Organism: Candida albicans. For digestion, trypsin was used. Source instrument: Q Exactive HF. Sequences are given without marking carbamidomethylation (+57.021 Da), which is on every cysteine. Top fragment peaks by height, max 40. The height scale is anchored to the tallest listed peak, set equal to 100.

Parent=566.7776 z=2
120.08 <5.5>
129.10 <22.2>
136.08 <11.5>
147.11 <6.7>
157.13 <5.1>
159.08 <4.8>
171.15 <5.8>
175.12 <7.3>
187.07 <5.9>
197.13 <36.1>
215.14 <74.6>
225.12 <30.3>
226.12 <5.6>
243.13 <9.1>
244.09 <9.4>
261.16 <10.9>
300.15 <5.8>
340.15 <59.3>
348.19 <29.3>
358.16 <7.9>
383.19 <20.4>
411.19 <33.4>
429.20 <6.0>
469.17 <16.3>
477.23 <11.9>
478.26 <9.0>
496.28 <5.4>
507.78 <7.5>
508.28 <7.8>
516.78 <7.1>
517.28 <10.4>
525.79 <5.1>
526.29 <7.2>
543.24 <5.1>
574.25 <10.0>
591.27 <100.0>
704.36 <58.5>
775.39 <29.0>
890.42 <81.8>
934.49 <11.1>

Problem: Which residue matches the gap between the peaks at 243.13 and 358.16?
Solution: Gap 115.03: aspartate (D), residue mass 115.03.

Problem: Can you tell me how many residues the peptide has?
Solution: The peptide has 10 residues.

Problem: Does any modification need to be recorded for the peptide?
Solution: None to report.

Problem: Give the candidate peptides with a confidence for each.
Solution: ELDAINESNK
ID confidence: confident

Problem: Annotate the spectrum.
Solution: 147.11 y1 +K; 261.16 y2 +N; 348.19 y3 +S; 477.23 y4 +E; 591.27 y5 +N; 704.36 y6 +I; 775.39 y7 +A; 890.42 y8 +D; 243.13 b2 +EL; 358.16 b3 +D; 429.20 b4 +A; 129.10 y1-H2O; 574.25 y5-NH3; 225.12 b2-H2O; 340.15 b3-H2O; 411.19 b4-H2O; 215.14 a2; 159.08 DA-CO internal; 187.07 DA internal; 244.09 NE internal; 300.15 LDA internal

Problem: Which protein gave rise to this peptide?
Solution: Bfr1p (BFR1, Q5AMT7), residues 203 to 212.